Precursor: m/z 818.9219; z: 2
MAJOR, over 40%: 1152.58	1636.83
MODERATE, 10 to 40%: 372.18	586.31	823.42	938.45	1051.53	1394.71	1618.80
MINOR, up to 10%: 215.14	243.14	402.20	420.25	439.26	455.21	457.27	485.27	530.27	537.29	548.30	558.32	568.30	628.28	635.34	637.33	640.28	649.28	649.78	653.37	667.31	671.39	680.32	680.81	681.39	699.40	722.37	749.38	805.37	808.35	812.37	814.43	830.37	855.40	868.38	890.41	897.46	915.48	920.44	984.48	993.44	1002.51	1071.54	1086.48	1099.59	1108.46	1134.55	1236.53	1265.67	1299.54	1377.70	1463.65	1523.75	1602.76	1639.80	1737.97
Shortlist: {"IEEITLDTSSQSSVK": "very high"}
Elemental formula: C68H117N17O29
Monoisotopic mass: 1635.8203 Da
Cleavages seen: 11 of 14
Neutral mass: 1635.829 Da
Residues the ladder does not order: S12-K15
Ions assigned: a2 215.14, b2 243.14, b3 372.18, QSSV internal 402.20, y4 420.25, a4 457.27, b4 485.27, y5 548.30, a5 558.32, b5-H2O 568.30, b5 586.31, y6 635.34, b6-H2O 681.39, b6 699.40, y7 722.37, b7 814.43, y8 823.42, b8-H2O 897.46, b8 915.48, y9-H2O 920.44, y9 938.45, b9-H2O 984.48, b9 1002.51, y10 1051.53, b10-H2O 1071.54, y11-H2O 1134.55, y11 1152.58, y12 1265.67, y13-NH3 1377.70, y13 1394.71, y14 1523.75, precursor 1636.83

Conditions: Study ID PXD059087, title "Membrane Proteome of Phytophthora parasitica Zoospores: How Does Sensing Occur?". The sample originates from Phytophthora nicotianae. Protease used: trypsin. Data were collected on timsTOF Pro.